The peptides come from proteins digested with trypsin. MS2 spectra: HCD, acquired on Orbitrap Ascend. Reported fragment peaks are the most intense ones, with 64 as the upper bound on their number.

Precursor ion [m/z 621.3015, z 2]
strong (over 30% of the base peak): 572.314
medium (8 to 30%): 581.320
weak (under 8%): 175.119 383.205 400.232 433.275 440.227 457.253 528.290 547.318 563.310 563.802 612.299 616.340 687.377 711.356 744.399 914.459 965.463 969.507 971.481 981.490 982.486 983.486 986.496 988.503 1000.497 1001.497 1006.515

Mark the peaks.
- y1, 175.119
- y3-NH3, 383.205
- y3, 400.232
- b1, 433.275
- y4-NH3, 440.227
- y4, 457.253
- y5, 528.290
- b2, 547.318
- parent-H3PO4 2+, 572.314
- parent-H2O 2+, 612.299
- b3-H3PO4, 616.340
- b4-H3PO4, 687.377
- y7-H3PO4, 711.356
- b5-H3PO4, 744.399
- b7-H3PO4, 969.507

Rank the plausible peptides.
[+304.2071]-QNS[+79.9663]AGPQR
Estimated confidence: secure, 99%